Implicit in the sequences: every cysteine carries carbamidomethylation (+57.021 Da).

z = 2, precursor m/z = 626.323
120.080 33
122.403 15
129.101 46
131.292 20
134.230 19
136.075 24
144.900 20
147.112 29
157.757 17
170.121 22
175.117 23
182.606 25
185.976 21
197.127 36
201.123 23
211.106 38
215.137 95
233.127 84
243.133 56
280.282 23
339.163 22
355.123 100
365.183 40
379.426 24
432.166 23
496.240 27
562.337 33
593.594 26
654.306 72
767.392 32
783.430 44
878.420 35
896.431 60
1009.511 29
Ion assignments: y1 = 147.112 | y4 = 496.240 | y6 = 654.306 | y7 = 767.392 | y8 = 896.431 | y9 = 1009.511 | b2 = 243.133 | y1-H2O = 129.101 | y8-H2O = 878.420 | a2 = 215.137 | F immonium = 120.080
Best hit: ELIEIGTSFDK, probability 0.99
Mods: none
Elemental formula: C56H90N12O20
Monoisotopic mass: 1250.6394 Da
Explained intensity: 42%
Cleavages seen: 6 of 10
From protein: L-aspartate oxidase (Fjoh_4056, A5FCK2)
Observed mass: 1250.631 Da
Order not fixed by the main ion series: E1-L2, G6-T7, S8-D10

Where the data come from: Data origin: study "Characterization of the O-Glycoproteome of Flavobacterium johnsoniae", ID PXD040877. Material from Flavobacterium johnsoniae UW101 was analysed. Sample details: strain: UW101; material: soluble fraction; extract: SDS-PAGE gel bands, trypsin digest. The digest was prepared with trypsin. Acquisition was done on Orbitrap Fusion Lumos.